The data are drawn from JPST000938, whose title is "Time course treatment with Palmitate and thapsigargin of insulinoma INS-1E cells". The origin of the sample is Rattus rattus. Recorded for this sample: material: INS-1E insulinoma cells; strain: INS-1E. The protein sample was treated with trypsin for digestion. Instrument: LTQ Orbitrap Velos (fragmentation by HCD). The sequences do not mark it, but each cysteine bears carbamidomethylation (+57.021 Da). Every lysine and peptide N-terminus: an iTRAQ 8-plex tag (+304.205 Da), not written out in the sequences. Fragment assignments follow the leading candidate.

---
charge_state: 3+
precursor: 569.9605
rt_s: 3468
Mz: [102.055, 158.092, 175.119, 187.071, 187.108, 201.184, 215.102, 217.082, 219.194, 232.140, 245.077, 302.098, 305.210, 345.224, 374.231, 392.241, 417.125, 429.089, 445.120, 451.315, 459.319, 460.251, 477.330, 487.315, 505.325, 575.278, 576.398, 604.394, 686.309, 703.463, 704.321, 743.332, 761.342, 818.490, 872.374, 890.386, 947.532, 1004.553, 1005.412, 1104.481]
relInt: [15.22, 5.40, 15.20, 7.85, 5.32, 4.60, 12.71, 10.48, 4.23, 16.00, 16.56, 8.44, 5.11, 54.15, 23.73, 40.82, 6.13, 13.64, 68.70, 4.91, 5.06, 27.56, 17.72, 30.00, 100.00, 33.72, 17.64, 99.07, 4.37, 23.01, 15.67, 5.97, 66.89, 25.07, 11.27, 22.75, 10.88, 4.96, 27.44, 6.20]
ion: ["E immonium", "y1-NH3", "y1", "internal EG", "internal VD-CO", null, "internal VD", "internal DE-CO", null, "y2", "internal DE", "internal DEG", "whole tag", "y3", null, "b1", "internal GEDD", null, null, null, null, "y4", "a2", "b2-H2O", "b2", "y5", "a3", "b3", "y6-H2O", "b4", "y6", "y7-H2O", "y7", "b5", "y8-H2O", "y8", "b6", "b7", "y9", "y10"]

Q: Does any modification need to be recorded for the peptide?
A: No modification to report.

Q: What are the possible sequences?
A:
1) SLVVDEGEDDLGR (prob. 0.99)

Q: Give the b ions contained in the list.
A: b1, b2, b3, b4, b5, b6 and b7.

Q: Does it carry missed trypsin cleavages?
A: Count: 0.

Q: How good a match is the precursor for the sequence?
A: Calculation gives m/z 569.9616, hence an error of -1.9 ppm.

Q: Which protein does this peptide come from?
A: Copper chaperone for superoxide dismutase (Ccs, Q9JK72, Rattus norvegicus), residues 197 to 209.